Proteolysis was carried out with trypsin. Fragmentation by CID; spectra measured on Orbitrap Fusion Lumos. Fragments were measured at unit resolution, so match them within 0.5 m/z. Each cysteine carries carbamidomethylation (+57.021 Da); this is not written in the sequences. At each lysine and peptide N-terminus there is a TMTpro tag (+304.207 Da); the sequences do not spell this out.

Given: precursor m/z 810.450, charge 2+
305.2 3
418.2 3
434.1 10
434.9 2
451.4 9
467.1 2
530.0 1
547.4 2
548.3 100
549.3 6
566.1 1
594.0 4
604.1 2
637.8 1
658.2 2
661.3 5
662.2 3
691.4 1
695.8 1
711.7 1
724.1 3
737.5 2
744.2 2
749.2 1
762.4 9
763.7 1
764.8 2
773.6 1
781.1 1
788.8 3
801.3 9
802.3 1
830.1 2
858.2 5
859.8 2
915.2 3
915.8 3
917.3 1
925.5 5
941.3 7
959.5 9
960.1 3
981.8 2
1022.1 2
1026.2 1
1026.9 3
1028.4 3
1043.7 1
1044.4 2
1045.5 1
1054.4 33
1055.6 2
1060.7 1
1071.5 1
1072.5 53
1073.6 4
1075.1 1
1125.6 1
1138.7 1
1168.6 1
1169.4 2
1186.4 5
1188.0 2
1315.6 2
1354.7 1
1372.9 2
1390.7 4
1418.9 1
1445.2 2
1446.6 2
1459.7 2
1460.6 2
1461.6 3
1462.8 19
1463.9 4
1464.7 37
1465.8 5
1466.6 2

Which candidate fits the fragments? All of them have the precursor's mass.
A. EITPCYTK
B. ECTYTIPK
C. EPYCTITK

Select B (ECTYTIPK). Count of matched b and y ions: 7 for A, 14 for B and 5 for C.

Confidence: confident
Peak labels: 451.4 y1+ | 548.3 y2+ | 661.3 y3+ | 762.4 y4+ | 925.5 y5+ | 1186.4 y7+ | 434.1 b1+ | 858.2 b4+ | 959.5 b5+ | 1072.5 b6+ | 941.3 b5-H2O+ | 1054.4 b6-H2O+ | 801.3 prec-H2O++ | 434.9 b1+ M+1 | 549.3 y2+ M+1 | 1073.6 b6+ M+1